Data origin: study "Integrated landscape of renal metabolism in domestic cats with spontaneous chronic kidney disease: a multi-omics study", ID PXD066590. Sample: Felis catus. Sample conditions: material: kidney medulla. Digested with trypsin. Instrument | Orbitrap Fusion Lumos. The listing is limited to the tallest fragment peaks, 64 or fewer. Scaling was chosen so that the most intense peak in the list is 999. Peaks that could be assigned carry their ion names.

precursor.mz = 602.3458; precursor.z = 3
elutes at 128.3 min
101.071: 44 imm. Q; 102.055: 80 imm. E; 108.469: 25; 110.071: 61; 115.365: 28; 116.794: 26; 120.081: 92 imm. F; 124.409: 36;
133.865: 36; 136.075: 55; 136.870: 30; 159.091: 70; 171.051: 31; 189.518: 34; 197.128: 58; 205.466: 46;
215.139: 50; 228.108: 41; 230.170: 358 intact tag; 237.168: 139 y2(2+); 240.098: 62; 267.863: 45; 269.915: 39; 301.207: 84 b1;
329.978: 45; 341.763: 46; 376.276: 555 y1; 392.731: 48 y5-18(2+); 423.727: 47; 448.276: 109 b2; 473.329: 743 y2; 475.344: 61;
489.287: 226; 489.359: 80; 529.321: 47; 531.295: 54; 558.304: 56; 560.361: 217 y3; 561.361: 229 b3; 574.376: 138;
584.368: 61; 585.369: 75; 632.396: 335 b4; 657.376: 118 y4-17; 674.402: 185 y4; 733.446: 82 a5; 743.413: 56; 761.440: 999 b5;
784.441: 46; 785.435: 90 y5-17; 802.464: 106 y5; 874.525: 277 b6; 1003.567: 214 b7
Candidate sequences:
- (tmt)-AFLAELEQNSPK(tmt) (confidence 0.99)
PTMs: a TMT 6/10/11-plex tag on the N-terminus and a TMT 6/10/11-plex tag on K12; Chemical formula: C76[13C]8H135N17[15N]2O24; Monoisotopic mass: 1804.0136 Da; Mass error: +1.1 ppm; Share of listed intensity explained: 74%; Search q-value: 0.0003; Protein: Microtubule actin crosslinking factor 1 (MACF1, A0ABI8AGN4); Residues: 4536-4547; Taxon: Felis catus; Neutral mass: 1804.016 Da